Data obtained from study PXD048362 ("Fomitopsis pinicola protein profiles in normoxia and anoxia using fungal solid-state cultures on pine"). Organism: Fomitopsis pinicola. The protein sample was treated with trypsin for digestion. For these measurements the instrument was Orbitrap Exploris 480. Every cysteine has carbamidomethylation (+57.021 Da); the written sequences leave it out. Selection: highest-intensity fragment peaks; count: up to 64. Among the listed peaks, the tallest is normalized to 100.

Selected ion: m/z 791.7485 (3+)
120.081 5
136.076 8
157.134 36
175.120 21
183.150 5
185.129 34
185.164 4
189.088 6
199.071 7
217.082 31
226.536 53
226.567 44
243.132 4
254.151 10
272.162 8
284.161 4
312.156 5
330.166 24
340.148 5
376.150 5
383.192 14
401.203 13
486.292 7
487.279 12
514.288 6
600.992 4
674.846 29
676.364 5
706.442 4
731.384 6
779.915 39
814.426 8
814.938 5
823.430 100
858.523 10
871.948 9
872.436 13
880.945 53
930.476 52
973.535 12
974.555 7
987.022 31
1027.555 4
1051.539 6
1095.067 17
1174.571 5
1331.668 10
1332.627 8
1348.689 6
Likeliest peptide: ALSELVDSPLPYDDVLSLRDR
Certainty: 99%
Mods: none
Chemical formula: C104H169N27O36
Precursor error: +0.6 ppm
Explained intensity: 80%
Source protein: NADH-ubiquinone oxidoreductase 78 kDa subunit, mitochondrial (FOMPIDRAFT_161048, S8F480)
Position in protein: 634-654
Neutral mass: 2372.224 Da
Order not fixed by the main ion series: A1-L2, P11-D13, V15-D20
Fragment ions:
| m/z | ion |
|---|---|
| 136.076 | imm(Y) |
| 157.134 | a2 |
| 175.120 | y1 |
| 185.129 | b2 |
| 189.088 | internal SE-28 |
| 199.071 | internal SE-18 |
| 217.082 | internal SE |
| 243.132 | internal EL |
| 254.151 | b3-18 |
| 272.162 | b3 |
| 312.156 | internal LSE-18 |
| 330.166 | internal LSE |
| 376.150 | internal PYD |
| 383.192 | b4-18 |
| 401.203 | b4 |
| 486.292 | a5 |
| 487.279 | y8(2+) |
| 514.288 | b5 |
| 674.846 | y11(2+) |
| 731.384 | y12(2+) |
| 779.915 | y13(2+) |
| 814.426 | y14-18(2+) |
| 823.430 | y14(2+) |
| 858.523 | y7 |
| 871.948 | y15-18(2+) |
| 872.436 | y15-17(2+) |
| 880.945 | y15(2+) |
| 930.476 | y16(2+) |
| 973.535 | y8 |
| 987.022 | y17(2+) |
| 1051.539 | y18(2+) |
| 1095.067 | y19(2+) |
| 1331.668 | y11-17 |
| 1348.689 | y11 |